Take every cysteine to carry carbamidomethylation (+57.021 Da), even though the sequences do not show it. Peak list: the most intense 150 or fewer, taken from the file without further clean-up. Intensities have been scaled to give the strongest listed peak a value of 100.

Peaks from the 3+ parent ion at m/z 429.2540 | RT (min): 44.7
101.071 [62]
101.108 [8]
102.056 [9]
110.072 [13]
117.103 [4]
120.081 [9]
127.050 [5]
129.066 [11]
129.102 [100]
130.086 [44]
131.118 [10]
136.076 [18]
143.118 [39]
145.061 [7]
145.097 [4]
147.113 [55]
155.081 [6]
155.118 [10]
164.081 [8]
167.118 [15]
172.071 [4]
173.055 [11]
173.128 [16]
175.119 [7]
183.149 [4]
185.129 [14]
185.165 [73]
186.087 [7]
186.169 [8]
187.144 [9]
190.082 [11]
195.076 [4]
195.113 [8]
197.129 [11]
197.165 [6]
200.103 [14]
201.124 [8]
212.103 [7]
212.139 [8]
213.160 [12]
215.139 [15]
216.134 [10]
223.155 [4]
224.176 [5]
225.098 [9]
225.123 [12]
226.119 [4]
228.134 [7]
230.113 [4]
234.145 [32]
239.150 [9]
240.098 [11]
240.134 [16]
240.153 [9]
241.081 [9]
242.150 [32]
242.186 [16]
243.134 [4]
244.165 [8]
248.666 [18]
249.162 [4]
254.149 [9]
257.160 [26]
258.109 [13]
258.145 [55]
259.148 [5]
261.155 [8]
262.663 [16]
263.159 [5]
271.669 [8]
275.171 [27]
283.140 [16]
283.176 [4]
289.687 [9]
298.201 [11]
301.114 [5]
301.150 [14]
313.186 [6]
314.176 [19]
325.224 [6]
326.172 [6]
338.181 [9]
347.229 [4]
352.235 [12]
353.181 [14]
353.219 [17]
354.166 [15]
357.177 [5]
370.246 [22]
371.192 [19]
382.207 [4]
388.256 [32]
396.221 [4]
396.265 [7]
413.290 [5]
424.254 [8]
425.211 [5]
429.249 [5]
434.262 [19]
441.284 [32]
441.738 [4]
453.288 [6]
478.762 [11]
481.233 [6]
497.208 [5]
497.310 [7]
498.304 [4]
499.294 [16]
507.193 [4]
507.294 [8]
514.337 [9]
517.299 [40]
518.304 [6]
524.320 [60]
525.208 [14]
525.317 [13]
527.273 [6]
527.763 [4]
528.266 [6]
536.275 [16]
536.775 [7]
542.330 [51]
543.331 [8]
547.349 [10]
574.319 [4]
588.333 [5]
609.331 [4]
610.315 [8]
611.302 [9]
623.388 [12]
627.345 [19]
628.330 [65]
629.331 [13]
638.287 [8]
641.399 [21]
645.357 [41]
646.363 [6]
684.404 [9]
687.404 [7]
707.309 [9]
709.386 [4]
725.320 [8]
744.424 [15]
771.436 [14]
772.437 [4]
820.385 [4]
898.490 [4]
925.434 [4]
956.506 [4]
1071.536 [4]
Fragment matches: 101.071 (immonium Q), 101.108 (a1), 102.056 (immonium E), 129.102 (y1-H2O), 130.086 (y1-NH3), 147.113 (y1), 173.128 (internal TV-CO), 200.103 (internal QA), 201.124 (internal TV), 212.139 (b4-H2O^2), 215.139 (internal EL-CO), 224.176 (b2-H2O), 225.123 (internal EL-H2O), 228.134 (internal VQ), 230.113 (internal QE-CO), 240.098 (internal QE-H2O), 242.150 (internal LQ), 242.186 (b2), 243.134 (internal EL), 257.160 (y2-H2O), 258.109 (internal QE), 258.145 (y2-NH3), 259.148 (y2-NH3 M+1), 262.663 (b5-H2O^2), 263.159 (b5-NH3^2), 271.669 (b5^2), 275.171 (y2), 283.140 (internal QAT-H2O), 301.150 (internal QAT), 313.186 (internal LQA), 314.176 (y5-H2O^2), 352.235 (b3-H2O), 353.181 (internal QEL-H2O), 353.219 (b3-NH3), 357.177 (internal VQE), 370.246 (b3), 371.192 (internal QEL), 388.256 (y3), 413.290 (a4), 424.254 (b4-NH3), 441.284 (b4), 514.337 (a5), 517.299 (y4), 518.304 (y4 M+1), 524.320 (b5-H2O), 542.330 (b5), 543.331 (b5 M+1), 623.388 (b6-H2O), 627.345 (y5-H2O), 628.330 (y5-NH3), 629.331 (y5-NH3 M+1), 641.399 (b6), 645.357 (y5), 646.363 (y5 M+1), 744.424 (y6)
Putative IDs:
1. KLQATVQELQK, probability 99%
Elemental formula: C56H100N16O18
Precursor mass error: +0.0 ppm
Explained intensity: 57%
Cleavages seen: 9 of 10
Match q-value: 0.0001
Protein: Coronin-1A (CORO1A, P31146)
Location: 439-449
Species: Homo sapiens
Order taken from the database: K1-L2

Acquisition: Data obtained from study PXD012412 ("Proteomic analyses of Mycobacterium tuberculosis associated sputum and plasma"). The study's record names Mycobacterium tuberculosis and Homo sapiens. Conditions of this sample: extract: FASP tryptic digest. The digesting enzyme was trypsin. Mass spectrometer Q Exactive, fragmentation HCD.